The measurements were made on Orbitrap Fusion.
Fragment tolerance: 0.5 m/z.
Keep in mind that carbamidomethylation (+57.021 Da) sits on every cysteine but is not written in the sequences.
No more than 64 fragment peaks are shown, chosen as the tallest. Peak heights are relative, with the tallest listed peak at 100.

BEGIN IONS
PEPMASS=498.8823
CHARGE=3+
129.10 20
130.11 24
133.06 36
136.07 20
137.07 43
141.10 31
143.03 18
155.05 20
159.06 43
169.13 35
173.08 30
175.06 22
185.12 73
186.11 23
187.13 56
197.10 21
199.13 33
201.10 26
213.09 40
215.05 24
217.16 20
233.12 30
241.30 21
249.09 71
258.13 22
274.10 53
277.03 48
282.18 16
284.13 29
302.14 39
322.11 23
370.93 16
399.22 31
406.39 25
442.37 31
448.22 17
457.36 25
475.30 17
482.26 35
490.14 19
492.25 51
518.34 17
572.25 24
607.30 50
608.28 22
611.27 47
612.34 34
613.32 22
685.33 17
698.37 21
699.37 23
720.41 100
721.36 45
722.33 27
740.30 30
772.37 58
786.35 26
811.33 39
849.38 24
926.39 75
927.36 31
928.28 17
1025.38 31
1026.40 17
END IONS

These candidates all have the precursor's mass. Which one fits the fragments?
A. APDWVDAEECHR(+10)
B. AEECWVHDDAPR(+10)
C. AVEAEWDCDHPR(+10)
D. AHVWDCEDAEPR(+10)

Which one? A, APDWVDAEECHR(+10). Series b and y, matched ions: 13 for A, 7 for B, 5 for C and 7 for D.

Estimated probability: 0.99
Annotated peaks: 141.10 is a2+, 159.06 is immonium W, 169.13 is b2+, 185.12 is y1+, 284.13 is b3+, 322.11 is y2+, 370.93 is y5++, 406.39 is y6++, 475.30 is y11+++, 482.26 is y3+, 611.27 is y4+, 740.30 is y5+, 811.33 is y6+, 926.39 is y7+, 927.36 is y7+ isotope, 1025.38 is y8+, 1026.40 is y8+ isotope